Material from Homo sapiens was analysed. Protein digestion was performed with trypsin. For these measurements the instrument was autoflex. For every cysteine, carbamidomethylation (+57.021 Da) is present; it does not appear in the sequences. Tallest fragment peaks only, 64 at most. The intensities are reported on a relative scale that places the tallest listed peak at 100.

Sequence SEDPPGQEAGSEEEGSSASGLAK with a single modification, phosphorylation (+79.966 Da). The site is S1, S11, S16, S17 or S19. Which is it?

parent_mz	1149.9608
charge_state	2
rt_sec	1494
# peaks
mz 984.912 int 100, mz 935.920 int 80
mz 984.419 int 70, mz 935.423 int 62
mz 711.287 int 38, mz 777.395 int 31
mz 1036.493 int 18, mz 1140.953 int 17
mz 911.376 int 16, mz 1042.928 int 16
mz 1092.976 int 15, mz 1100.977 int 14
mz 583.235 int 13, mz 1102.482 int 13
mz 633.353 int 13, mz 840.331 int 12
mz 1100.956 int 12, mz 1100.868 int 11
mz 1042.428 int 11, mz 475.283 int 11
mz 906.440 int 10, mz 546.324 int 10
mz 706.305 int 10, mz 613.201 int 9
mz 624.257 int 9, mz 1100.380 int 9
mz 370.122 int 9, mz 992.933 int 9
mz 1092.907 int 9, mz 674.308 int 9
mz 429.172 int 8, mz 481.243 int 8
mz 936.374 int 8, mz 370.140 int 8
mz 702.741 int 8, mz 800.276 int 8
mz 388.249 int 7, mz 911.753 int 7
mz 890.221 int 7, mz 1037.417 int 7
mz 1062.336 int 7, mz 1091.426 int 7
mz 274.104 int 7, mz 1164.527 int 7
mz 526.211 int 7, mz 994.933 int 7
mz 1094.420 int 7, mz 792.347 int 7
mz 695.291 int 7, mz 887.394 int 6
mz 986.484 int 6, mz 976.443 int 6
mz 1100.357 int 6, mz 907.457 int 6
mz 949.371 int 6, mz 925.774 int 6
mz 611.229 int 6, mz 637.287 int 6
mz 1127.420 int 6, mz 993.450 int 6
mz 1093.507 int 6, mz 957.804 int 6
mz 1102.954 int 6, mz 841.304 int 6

S11, not S16, is consistent with y9 at 777.395, y10 at 906.440 and y12 at 1164.527. For y7 at 633.353, y9 at 777.395 and y10 at 906.440, S11 gives a match and placement on S17 gives none. Compatible with y5 at 475.283, y7 at 633.353 and y9 at 777.395: S11. Not compatible: S19. The site is S11, and the peptide is written SEDPPGQEAGS(ph)EEEGSSASGLAK.

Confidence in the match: very strong, 99%
Peak assignments:
- 984.912: y20++ M+1
- 935.920: y20-H3PO4++ M+1
- 984.419: y20++
- 935.423: y20-H3PO4++
- 711.287: b7
- 777.395: y9
- 1140.953: precursor-H2O++
- 911.376: b9
- 1100.977: precursor-H3PO4++
- 583.235: b6
- 633.353: y7
- 840.331: b8
- 475.283: y5
- 906.440: y10
- 546.324: y6
- 992.933: y21-H3PO4++
- 388.249: y4
- 1037.417: b11-H3PO4
- 274.104: internal EGS
- 1164.527: y12
- 526.211: b5